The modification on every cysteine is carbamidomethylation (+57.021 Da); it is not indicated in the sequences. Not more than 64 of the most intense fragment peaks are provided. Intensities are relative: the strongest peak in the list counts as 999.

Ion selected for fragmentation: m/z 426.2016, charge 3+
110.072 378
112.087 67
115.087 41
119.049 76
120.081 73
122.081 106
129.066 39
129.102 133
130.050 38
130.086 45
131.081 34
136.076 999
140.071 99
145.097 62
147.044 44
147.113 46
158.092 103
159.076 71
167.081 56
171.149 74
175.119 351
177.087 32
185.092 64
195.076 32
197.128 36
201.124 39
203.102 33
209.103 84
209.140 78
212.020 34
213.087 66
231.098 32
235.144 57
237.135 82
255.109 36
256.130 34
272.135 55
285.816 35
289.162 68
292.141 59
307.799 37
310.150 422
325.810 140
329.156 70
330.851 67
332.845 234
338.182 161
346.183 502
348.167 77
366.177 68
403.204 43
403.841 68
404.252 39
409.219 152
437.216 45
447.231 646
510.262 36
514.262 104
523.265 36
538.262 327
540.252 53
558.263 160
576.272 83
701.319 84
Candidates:
  TAHVEYETGNR: 0.99
Modifications: none
Elemental formula: C53H81N17O20
Matched intensity: 70%
Bonds covered: 8 of 10
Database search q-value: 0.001
Organism: Synechococcus elongatus
Residues the ladder does not order: T1-H3
Identified fragments:
175.119	y1
289.162	y2
346.183	y3
447.231	y4
576.272	y5
310.150	b3
409.219	b4
538.262	b5
701.319	b6
158.092	y1-NH3
272.135	y2-NH3
329.156	y3-NH3
558.263	y5-H2O
292.141	b3-H2O
145.097	a2
510.262	a5
131.081	TG-CO internal
159.076	TG internal
203.102	ET-CO internal
209.103	AH internal
209.140	HV-CO internal
213.087	ET-H2O internal
231.098	ET internal
237.135	HV internal
348.167	HVE-H2O internal
366.177	HVE internal
437.216	AHVE internal
110.072	imm. H
112.087	imm. R-NH3
136.076	imm. Y

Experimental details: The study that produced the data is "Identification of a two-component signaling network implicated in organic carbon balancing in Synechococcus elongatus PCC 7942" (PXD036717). The origin of the sample is Synechococcus elongatus PCC 7942 = FACHB-805. APEX2 proximity labeling with biotin phenol and H2O2, streptavidin enrichment, SDS-PAGE, in-gel trypsin digestion; nanoLC C18 with Easy-nLC 1000, Q Exactive, top-15 DDA with HCD. The enzyme used for digestion was trypsin. Measurements were performed with Q Exactive as the instrument. Where isotope peaks gave a fragment's charge, it was converted to its singly charged m/z.